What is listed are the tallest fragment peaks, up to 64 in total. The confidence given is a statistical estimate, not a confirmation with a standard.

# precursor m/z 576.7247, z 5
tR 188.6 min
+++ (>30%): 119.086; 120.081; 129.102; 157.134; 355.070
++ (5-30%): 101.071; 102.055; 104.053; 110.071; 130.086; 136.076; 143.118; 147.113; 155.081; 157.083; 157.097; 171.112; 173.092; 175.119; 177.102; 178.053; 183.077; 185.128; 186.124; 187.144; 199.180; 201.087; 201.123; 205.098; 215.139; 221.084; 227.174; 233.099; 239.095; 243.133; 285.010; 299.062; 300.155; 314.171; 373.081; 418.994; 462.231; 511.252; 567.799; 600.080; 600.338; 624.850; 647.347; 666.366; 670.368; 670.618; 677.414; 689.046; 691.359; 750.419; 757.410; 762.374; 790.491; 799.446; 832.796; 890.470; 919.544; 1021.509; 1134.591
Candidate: ALEAVFGKYGRIVEVLLMKDRETNK (90%)
Mods: none
Elemental formula: C129H215N35O37S
Calculated monoisotopic mass: 2878.5739 Da
Precursor error: +4.6 ppm
From protein: RNA-binding motif protein, X chromosome (RBMX, P38159)
Protein positions: 23-47
Measured neutral mass: 2878.587 Da
Order not fixed by the main ion series: A1-L2, A4-V5, G7-L16, R21-N24
Interpreted peaks: 102.06 is E immonium, 104.05 is M immonium, 120.08 is F immonium, 129.10 is y1-H2O, 130.09 is y1-NH3, 136.08 is Y immonium, 147.11 is y1, 157.13 is a2, 173.09 is y3-NH3 2+, 185.13 is b2, 300.16 is int. EAV, 314.17 is b3, 567.80 is y9 2+, 647.35 is y5, 750.42 is y19 3+, 762.37 is y6, 799.45 is y20 3+, 890.47 is y7, 1021.51 is y8, 1134.59 is y9

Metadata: Derived from Homo sapiens. Sample conditions: material: peripheral blood mononuclear cells; treatment: inflammatory stimulation plus dexamethasone; extract: nuclear proteins; method: Q Exactive LC-MS/MS. Proteolysis was carried out with trypsin. Tandem mass spectra were obtained by HCD.